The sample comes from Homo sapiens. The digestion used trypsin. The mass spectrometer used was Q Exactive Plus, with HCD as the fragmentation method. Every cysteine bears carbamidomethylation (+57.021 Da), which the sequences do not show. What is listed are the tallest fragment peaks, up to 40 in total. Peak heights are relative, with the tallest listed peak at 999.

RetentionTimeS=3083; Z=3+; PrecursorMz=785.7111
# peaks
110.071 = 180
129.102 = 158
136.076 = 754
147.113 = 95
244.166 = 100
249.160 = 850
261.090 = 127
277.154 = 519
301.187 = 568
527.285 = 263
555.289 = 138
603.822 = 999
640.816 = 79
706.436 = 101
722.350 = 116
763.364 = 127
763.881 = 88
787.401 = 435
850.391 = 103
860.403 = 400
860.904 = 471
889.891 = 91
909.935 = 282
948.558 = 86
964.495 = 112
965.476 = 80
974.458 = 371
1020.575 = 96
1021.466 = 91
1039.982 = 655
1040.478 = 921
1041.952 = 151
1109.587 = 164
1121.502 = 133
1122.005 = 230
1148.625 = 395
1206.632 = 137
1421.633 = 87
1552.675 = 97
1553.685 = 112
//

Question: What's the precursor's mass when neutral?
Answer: By the relation M = (m/z − 1.00728) × 3, M is 2354.111 Da.

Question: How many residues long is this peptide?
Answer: 19 residues long.

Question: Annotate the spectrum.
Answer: 110.07 (Imm-H) | 129.10 (y1-H2O) | 136.08 (Imm-Y) | 147.11 (y1) | 249.16 (a2) | 261.09 (int ME) | 277.15 (b2) | 301.19 (y3) | 527.29 (y5) | 640.82 (y11 2+) | 722.35 (y12 2+) | 860.40 (y14 2+) | 860.90 (y14 2+ isotope) | 909.94 (y15 2+) | 974.46 (y16 2+) | 1039.98 (y17 2+) | 1040.48 (y17 2+ isotope) | 1121.50 (y18 2+) | 1122.01 (y18 2+ isotope)

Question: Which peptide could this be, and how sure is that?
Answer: LYMEVFEYTRPMMHPEPGK (probable)

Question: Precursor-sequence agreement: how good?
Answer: m/z calculated: 785.7039. Resulting error: +9.2 ppm.

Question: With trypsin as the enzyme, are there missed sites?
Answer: The peptide contains none.

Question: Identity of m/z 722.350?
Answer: That's y12 2+ at m/z 722.350, in other words the last 12 residues (YTRPMMHPEPGK), charge 2+.